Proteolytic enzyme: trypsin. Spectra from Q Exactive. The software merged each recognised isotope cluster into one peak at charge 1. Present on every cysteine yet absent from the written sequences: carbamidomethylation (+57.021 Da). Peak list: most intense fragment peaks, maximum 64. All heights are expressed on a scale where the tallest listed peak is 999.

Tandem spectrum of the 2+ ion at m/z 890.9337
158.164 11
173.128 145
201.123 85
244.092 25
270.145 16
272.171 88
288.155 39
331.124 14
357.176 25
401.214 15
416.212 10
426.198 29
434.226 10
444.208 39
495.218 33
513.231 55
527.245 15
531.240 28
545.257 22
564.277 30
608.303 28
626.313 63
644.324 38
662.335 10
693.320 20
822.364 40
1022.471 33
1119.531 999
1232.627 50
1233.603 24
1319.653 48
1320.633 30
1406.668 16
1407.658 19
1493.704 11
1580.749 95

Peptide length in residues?
Residue count: 16.

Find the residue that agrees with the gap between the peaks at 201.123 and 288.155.
The step is 87.032; serine (S) has residue mass 87.032 and matches it.

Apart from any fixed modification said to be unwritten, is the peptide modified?
No, there is none to report.

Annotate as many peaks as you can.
[(272.171, "y2 +PR"), (401.214, "y3 +E"), (564.277, "y4 +Y"), (693.320, "y5 +E"), (822.364, "y6 +E"), (1022.471, "y8 +SL"), (1119.531, "y9 +P"), (1319.653, "y11 +SL"), (1406.668, "y12 +S"), (1493.704, "y13 +S"), (1580.749, "y14 +S"), (201.123, "b2 +TV"), (288.155, "b3 +S"), (662.335, "b7"), (608.303, "y10-NH3(2+)"), (270.145, "b3-H2O"), (357.176, "b4-H2O"), (444.208, "b5-H2O"), (531.240, "b6-H2O"), (644.324, "b7-H2O"), (173.128, "a2")]

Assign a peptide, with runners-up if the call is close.
1. TVSSSSLPSLEEYEPR (secure, 99%)

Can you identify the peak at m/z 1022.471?
m/z 1022.471 = y8; the last 8 residues (SLEEYEPR), charge 1+.